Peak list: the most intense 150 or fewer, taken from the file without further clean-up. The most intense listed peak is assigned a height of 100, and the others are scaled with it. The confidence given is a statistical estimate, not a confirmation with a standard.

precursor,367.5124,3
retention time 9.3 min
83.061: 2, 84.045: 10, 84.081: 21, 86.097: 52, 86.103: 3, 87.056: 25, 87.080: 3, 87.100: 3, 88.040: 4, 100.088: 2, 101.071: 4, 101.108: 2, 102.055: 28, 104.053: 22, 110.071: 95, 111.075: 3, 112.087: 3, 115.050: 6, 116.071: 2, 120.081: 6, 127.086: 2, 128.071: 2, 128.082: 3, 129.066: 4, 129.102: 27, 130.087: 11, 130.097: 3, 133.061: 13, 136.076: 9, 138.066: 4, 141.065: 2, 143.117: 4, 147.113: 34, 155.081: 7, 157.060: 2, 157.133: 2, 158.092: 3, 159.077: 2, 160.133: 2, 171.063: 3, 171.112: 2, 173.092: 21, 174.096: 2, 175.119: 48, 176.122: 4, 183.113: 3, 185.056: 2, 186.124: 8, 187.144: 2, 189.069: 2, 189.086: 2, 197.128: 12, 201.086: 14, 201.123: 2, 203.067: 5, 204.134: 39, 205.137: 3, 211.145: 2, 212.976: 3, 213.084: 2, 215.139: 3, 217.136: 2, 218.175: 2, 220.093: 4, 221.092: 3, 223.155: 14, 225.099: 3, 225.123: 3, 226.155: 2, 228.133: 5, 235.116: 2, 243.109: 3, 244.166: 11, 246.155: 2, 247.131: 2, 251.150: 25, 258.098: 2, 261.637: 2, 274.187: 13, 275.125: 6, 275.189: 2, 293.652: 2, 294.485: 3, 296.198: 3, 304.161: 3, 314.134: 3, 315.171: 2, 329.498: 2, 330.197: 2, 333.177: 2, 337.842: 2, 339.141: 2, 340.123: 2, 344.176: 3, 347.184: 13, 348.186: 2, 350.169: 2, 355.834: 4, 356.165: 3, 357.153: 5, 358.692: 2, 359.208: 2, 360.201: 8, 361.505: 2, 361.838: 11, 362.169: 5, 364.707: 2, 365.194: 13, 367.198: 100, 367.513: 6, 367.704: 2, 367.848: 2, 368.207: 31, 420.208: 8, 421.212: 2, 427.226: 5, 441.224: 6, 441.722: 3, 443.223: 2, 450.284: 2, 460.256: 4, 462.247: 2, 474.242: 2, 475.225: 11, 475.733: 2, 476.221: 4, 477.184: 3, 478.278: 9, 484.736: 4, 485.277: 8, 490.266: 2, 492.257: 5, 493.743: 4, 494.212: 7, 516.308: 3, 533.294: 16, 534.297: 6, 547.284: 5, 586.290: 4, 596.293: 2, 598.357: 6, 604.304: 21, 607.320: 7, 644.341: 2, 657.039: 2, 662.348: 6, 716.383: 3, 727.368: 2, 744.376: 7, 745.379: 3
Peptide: HLNLEHHSN
Probability: 99%
Mods: none
Calculated monoisotopic mass: 1099.5159 Da
Precursor error: -0.5 ppm
Explained intensity: 35%
Backbone bonds with an ion: 7 of 8
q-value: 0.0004
Neutral mass: 1099.515 Da
Peak labels:
133.061  y1
220.093  y2
357.153  y3
494.212  y4
251.150  b2
365.194  b3
478.278  b4
607.320  b5
304.161  b5^2+
744.376  b6
441.224  b7^2+
484.736  b8^2+
115.050  y1-H2O
203.067  y2-NH3
339.141  y3-H2O
340.123  y3-NH3
477.184  y4-NH3
347.184  b3-H2O
475.733  b8-H2O^2+
476.221  b8-NH3^2+
223.155  a2
450.284  a4
716.383  a6
361.838  prec-NH3^3+
367.513  prec^3+
84.045  imm E-H2O
86.097  imm L/I
87.056  imm N
102.055  imm E
110.071  imm H
111.075  imm H iso1
348.186  b3-H2O iso1
362.169  prec-NH3^3+ iso1
367.848  prec^3+ iso1
441.722  b7^2+ iso1
745.379  b6 iso1

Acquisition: The sample was sourced from Bos taurus. Experimental condition: strain: German Holstein; material: kidney cortex and medulla; medium: total mixed ration, 15% crude protein. Protein cleavage by trypsin. Tandem mass spectra were obtained on Q Exactive HF.